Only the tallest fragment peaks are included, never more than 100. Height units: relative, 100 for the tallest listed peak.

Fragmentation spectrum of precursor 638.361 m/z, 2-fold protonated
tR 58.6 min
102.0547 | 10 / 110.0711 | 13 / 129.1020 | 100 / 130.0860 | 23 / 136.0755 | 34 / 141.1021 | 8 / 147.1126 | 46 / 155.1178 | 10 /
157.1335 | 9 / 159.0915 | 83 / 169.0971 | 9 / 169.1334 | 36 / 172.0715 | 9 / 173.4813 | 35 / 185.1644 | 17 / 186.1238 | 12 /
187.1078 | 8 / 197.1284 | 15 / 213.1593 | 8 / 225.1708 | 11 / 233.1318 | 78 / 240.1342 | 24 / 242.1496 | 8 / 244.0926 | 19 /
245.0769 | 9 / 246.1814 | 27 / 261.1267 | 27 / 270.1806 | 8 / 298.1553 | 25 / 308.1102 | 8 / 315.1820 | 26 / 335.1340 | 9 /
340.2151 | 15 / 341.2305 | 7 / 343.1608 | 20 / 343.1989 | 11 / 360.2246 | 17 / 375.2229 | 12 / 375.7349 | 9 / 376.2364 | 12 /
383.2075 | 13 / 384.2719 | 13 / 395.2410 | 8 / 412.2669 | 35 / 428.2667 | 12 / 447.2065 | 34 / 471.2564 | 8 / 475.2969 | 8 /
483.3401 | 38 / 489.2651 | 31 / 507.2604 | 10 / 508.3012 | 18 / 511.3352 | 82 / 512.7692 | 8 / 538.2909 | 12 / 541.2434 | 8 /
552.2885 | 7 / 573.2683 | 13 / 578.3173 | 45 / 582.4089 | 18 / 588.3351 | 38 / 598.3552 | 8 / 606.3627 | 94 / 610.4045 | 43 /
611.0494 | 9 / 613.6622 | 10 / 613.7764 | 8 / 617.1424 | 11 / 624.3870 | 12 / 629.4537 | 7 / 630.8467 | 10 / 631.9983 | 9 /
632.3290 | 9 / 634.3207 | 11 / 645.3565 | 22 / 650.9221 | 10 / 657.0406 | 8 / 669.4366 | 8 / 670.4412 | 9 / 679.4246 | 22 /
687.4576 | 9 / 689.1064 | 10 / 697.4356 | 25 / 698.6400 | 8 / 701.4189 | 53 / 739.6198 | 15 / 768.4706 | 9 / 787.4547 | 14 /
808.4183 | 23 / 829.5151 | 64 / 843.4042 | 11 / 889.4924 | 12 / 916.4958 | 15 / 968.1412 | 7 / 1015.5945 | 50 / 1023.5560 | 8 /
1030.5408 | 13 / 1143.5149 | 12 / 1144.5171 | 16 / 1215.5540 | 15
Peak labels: 147.1126 (y1) | 246.1814 (y2) | 360.2246 (y3) | 489.2651 (y4) | 588.3351 (y5) | 701.4189 (y6) | 829.5151 (y7) | 1015.5945 (y8) | 508.3012 (y8^2+) | 261.1267 (b2) | 447.2065 (b3) | 787.4547 (b6) | 916.4958 (b7) | 1030.5408 (b8) | 129.1020 (y1-H2O) | 130.0860 (y1-NH3) | 343.1989 (y3-NH3) | 471.2564 (y4-H2O) | 197.1284 (b2-CH4SO) | 383.2075 (b3-CH4SO) | 624.3870 (b5-CH4SO) | 507.2604 (b8-NH3^2+) | 233.1318 (a2) | 606.3627 (precursor-CH4SO^2+) | 343.1608 (VEN internal) | 428.2667 (LWK internal) | 102.0547 (imm(E)) | 159.0915 (imm(W))
Possible identities:
1. M(+15.99)LWKLVENVK, probability 99%
PTMs: oxidation on M1; Chemical formula: C59H98N14O15S; Theoretical neutral mass: 1274.7057 Da; From protein: Transcription factor AP-2-beta (TFAP2B, Q92481); Protein positions: 12-21; Organism: Homo sapiens; Order not fixed by the main ion series: M1-L2

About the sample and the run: Sample organism: Homo sapiens. HLA-I complexes from SK-N-MC/HLA-A*02:01 cells were immunoprecipitated (bb7.2 then w6/32) and acid-eluted. Peptides were fractionated on monolithic C18 RP-HPLC into pools, then analysed label-free on an Orbitrap Fusion. Sample conditions: run type: fraction series; strain: SK-N-MC expressing HLA-A*02:01; material: cells; health: Ewing sarcoma; treatment: interferon gamma; dose: 100 IU/mL; time: 24 h; extract: HLA class I peptides (bb7.2 immunoprecipitation); fraction: 6. Data were acquired on peptides that had not been treated with a protease. Peptides were fragmented with HCD and the spectra were recorded on Orbitrap Fusion.